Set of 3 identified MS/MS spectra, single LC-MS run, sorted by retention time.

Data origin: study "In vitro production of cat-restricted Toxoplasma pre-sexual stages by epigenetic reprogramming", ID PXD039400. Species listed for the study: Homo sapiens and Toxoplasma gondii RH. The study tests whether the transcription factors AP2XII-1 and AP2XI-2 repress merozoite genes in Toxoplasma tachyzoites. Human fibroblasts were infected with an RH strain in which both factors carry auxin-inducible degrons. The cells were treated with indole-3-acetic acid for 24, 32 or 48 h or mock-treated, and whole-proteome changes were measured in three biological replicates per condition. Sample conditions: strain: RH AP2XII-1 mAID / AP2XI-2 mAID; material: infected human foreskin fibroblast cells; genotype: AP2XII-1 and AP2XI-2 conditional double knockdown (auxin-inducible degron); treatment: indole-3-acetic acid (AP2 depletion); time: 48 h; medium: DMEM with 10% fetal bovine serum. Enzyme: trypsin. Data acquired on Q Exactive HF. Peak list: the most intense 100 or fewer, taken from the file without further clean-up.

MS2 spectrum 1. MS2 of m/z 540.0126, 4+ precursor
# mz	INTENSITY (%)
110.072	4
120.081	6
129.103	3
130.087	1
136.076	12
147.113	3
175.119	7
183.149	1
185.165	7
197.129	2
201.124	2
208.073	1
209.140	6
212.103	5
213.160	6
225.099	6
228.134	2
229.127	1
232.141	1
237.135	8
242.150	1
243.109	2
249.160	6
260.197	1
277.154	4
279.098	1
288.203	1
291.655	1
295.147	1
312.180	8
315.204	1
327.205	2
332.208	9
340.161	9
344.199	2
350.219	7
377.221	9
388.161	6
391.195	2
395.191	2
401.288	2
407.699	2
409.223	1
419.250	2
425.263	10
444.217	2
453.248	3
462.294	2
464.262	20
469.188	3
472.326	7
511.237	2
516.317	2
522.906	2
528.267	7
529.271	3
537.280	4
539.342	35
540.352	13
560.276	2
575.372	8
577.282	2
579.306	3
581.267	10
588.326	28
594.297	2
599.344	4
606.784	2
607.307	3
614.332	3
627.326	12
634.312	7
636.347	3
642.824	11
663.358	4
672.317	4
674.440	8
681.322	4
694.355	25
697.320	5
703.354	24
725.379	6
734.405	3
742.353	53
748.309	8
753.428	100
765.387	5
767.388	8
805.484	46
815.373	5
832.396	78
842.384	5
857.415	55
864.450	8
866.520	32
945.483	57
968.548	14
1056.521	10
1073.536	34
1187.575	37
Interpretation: HVINYDMPNQIEDYIHR (99%)
Molecular formula: C95H141N27O29S
Mass error: +4.8 ppm
Fragment ions:
* 175.119 = y1+ +R
* 312.180 = y2+ +H
* 425.263 = y3+ +I
* 588.326 = y4+ +Y
* 703.354 = y5+ +D
* 832.396 = y6+ +E
* 945.483 = y7+ +I
* 1073.536 = y8+ +Q
* 537.280 = y8++
* 1187.575 = y9+ +N
* 594.297 = y9++
* 642.824 = y10++ +P
* 237.135 = b2+ +HV
* 350.219 = b3+ +I
* 464.262 = b4+ +N
* 627.326 = b5+ +Y
* 742.353 = b6+ +D
* 606.784 = b10++
* 815.373 = y6-NH3+
* 407.699 = y6-H2O++
* 1056.521 = y8-NH3+
* 528.267 = y8-H2O++
* 634.312 = y10-NH3++
* 332.208 = b3-H2O+
* 209.140 = a2+
* 185.165 = internal VI-CO
* 212.103 = internal PN
* 213.160 = internal VI
* 228.134 = internal IN
* 242.150 = internal QI
* 243.109 = internal NQ
* 249.160 = internal YI-CO
* 277.154 = internal YI
* 279.098 = internal YD
* 327.205 = internal VIN
* 340.161 = internal PNQ
* 391.195 = internal INY
* 453.248 = internal PNQI
* 697.320 = internal PNQIED
* 110.072 = immonium H
* 136.076 = immonium Y

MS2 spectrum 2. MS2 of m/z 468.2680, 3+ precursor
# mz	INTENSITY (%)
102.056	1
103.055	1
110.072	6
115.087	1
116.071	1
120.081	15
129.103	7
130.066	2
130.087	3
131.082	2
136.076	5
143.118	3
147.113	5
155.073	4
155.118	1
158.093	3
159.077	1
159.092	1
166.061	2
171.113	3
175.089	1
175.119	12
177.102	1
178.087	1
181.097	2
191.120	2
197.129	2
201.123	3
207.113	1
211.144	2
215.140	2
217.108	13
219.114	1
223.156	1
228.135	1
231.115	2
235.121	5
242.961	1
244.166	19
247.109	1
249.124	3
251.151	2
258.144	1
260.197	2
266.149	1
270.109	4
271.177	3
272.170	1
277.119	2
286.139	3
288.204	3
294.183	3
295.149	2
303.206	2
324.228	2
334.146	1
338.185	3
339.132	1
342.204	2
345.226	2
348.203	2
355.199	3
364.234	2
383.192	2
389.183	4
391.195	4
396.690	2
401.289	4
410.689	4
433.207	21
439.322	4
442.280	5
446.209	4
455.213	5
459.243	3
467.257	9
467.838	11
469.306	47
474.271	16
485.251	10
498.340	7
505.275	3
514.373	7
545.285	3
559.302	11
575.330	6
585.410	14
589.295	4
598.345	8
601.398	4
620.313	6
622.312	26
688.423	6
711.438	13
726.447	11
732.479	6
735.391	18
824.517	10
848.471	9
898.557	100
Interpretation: FAVDGVLHYLLR (90%)
Molecular formula: C67H103N17O16
Mass error: +3.8 ppm
Fragment ions:
* 175.119 = y1+ +R
* 288.204 = y2+ +L
* 401.289 = y3+ +L
* 219.114 = b2+ +FA
* 433.207 = b4+ +VD
* 589.295 = b6+ +GV
* 158.093 = y1-NH3+
* 271.177 = y2-NH3+
* 191.120 = a2+
* 110.072 = immonium H
* 120.081 = immonium F
* 136.076 = immonium Y

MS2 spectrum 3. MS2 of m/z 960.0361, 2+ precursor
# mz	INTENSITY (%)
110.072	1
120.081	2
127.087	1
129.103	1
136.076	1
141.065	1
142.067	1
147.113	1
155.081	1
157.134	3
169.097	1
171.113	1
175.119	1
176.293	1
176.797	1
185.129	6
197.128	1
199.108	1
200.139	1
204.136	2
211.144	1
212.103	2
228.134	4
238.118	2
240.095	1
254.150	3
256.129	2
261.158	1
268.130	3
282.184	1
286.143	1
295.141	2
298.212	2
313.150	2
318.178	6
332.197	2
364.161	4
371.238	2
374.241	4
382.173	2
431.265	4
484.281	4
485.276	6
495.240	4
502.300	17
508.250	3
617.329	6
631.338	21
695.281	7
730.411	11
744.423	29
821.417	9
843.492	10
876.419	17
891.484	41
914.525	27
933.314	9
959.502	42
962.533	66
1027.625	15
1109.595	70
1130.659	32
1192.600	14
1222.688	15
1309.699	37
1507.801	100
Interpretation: ALLNPTSLFAFLEQNIK (99%)
Molecular formula: C90H143N21O25
Mass error: +0.6 ppm
Fragment ions:
* 147.113 = y1+ +K
* 374.241 = y3+ +NI
* 502.300 = y4+ +Q
* 631.338 = y5+ +E
* 744.423 = y6+ +L
* 891.484 = y7+ +F
* 962.533 = y8+ +A
* 1109.595 = y9+ +F
* 1222.688 = y10+ +L
* 1309.699 = y11+ +S
* 1507.801 = y13+ +PT
* 185.129 = b2+ +AL
* 298.212 = b3+ +L
* 129.103 = y1-H2O+
* 485.276 = y4-NH3+
* 157.134 = a2+
* 171.113 = internal PT-CO
* 199.108 = internal PT
* 200.139 = internal LN-CO
* 228.134 = internal LN
* 261.158 = internal LF
* 332.197 = internal LFA
* 617.329 = internal PTSLFA
* 120.081 = immonium F
Apparently also in the isolation window: GPGTSFEFALAIVEALNGK, 2+, precursor 961.01. Ions: b2+ 155.081, y2+ 204.136, b3+ 212.103, b4+ 313.150, y3+ 318.178, y7+ 730.411, y8+ 843.492, y9+ 914.525